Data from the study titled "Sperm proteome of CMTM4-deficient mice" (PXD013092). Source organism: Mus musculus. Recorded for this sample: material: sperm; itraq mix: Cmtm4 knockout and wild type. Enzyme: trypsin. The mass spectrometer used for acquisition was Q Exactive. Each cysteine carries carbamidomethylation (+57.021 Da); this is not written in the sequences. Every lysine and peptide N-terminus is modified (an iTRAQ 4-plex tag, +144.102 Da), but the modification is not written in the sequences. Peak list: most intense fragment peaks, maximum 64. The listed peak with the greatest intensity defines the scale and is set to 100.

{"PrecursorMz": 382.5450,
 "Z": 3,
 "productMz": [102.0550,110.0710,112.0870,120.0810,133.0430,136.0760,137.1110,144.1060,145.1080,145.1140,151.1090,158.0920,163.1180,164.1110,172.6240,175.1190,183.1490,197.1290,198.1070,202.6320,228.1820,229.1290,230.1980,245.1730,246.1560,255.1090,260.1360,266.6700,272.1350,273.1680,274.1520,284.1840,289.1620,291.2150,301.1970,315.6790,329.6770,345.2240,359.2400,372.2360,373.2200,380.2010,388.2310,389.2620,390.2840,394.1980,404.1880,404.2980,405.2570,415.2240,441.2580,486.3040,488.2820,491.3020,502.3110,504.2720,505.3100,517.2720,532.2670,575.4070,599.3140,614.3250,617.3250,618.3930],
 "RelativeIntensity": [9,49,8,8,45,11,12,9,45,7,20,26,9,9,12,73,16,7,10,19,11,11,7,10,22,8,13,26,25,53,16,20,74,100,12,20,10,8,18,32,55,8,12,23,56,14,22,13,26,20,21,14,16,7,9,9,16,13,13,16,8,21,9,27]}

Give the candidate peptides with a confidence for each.
RMPEELAR
Estimated probability: 0.99

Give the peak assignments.
102.06 → immonium E
112.09 → immonium R-NH3
145.11 → tag ion
151.11 → b1²⁺
158.09 → y1-NH3
175.12 → y1
229.13 → y2-NH3
246.16 → y2
329.68 → b4²⁺
359.24 → y3
394.20 → b5²⁺
415.22 → b2-NH3
488.28 → y4
599.31 → y5-H2O
617.33 → y5